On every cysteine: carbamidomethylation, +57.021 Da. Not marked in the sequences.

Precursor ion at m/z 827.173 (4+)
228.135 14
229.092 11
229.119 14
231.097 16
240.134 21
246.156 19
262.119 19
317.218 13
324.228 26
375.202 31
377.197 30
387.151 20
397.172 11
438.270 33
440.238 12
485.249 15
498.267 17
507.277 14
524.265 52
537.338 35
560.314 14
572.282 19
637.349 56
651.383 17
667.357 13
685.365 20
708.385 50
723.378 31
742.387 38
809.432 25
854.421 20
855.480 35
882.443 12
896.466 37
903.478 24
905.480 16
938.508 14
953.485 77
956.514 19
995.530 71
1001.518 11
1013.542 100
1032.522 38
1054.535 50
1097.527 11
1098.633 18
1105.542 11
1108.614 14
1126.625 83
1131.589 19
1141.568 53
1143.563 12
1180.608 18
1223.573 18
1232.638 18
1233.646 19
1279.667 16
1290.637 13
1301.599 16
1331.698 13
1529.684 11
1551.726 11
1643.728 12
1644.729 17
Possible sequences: {"AIYHSLGLTGIPIINVNNNCSTGSTALFMAR": "high, 99%"}
Modifications: only the fixed ones
Calculated monoisotopic mass: 3304.6697 Da
Cleavages seen: 21 of 30
Matched peaks: 246.16: y2 +AR; 377.20: y3 +M; 524.27: y4 +F; 637.35: y5 +L; 708.39: y6 +A; 809.43: y7 +T; 896.47: y8 +S; 953.49: y9 +G; 1054.54: y10 +T; 1141.57: y11 +S; 1301.60: y12 +C; 1529.68: y14 +NN; 1643.73: y15 +N; 485.25: b4; 572.28: b5 +S; 685.37: b6 +L; 742.39: b7 +G; 855.48: b8 +L; 956.51: b9 +T; 1013.54: b10 +G; 507.28: b10++; 1126.63: b11 +I; 667.36: b6-H2O; 938.51: b9-H2O; 995.53: b10-H2O; 498.27: b10-H2O++; 1108.61: b11-H2O; 1290.64: b25-H2O++; 1098.63: a11; 228.14: int(IN); 229.09: int(NN); 324.23: int(IPI); 438.27: int(PIIN); 537.34: int(PIINV); 651.38: int(PIINVN); 1644.73: y15 13C

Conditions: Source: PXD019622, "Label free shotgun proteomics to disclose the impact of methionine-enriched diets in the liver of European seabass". The analysed material came from Dicentrarchus labrax. Sample conditions: material: liver; time: 85 days of feeding. Proteins were digested with trypsin. Instrument = Q Exactive.